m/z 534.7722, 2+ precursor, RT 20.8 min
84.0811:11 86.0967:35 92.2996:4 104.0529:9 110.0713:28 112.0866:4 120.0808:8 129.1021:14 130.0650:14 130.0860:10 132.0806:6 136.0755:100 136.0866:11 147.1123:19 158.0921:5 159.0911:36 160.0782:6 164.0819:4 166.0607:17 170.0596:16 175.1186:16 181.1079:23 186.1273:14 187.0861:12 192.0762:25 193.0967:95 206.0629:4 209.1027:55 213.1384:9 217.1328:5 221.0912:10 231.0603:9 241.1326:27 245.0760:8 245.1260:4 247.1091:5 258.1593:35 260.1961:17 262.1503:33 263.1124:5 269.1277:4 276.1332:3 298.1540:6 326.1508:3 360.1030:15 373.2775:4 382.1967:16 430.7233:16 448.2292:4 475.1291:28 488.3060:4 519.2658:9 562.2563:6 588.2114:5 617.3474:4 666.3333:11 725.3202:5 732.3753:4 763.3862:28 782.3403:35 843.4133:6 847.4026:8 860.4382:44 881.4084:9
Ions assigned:
| m/z | ion |
|---|---|
| 175.1186 | y1 +R |
| 448.2292 | y3 +SW |
| 519.2658 | y4 +A |
| 666.3333 | y5 +F |
| 763.3862 | y6 +P |
| 382.1967 | y6^2 |
| 860.4382 | y7 +P |
| 430.7233 | y7^2 |
| 209.1027 | b2 +AH |
| 158.0921 | y1-NH3 |
| 843.4133 | y7-NH3 |
| 181.1079 | a2 |
| 110.0713 | immonium H |
| 112.0866 | immonium R-NH3 |
| 120.0808 | immonium F |
| 159.0911 | immonium W |
Sequences that fit:
1) AHPPFASWR	confident
Modifications: none
Molecular formula: C51H69N15O11
Precursor error: -0.2 ppm
Explained intensity: 29%
Neutral mass: 1067.530 Da
Specificity: one end was not made by the enzyme
Order not fixed by the main ion series: A1-H2, S7-W8

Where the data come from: Digestion of the proteins employed trypsin. Precursors were fragmented using HCD.